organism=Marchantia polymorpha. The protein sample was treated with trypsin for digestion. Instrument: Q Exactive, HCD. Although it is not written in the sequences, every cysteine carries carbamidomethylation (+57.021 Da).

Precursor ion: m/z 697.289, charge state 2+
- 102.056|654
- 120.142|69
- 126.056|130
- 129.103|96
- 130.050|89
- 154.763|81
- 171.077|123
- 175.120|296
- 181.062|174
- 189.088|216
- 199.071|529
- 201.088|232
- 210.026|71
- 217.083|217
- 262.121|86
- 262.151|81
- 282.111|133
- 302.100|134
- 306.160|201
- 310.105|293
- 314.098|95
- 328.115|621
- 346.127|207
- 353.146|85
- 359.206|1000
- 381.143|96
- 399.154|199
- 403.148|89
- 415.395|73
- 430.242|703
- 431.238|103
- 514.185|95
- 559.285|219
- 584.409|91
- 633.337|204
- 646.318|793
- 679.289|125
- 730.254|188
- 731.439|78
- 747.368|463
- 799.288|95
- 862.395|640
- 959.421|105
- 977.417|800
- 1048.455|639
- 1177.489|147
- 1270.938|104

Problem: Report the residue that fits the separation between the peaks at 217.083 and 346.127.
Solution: A residue mass of 129.043, that of glutamate (E), matches the observed gap of 129.044.

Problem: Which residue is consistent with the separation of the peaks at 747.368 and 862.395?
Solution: A difference of 115.027 is observed; it matches aspartate (D), residue mass 115.027.

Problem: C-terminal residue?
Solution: Arginine (R)

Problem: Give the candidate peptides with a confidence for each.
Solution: ESEADDTSEAPSR, probability 99%

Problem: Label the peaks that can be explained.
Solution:
  102.056 a1+
  175.120 y1+
  189.088 a2+
  199.071 b2-H2O+
  201.088 int. EA
  217.083 b2+
  262.151 y2+
  302.100 int. ADD
  328.115 b3-H2O+
  346.127 b3+
  359.206 y3+
  399.154 b4-H2O+
  403.148 int. SEAD
  430.242 y4+
  514.185 b5-H2O+
  559.285 y5+
  646.318 y6+
  730.254 b7-H2O+
  747.368 y7+
  862.395 y8+
  959.421 y9-H2O+
  977.417 y9+
  1048.455 y10+
  1177.489 y11+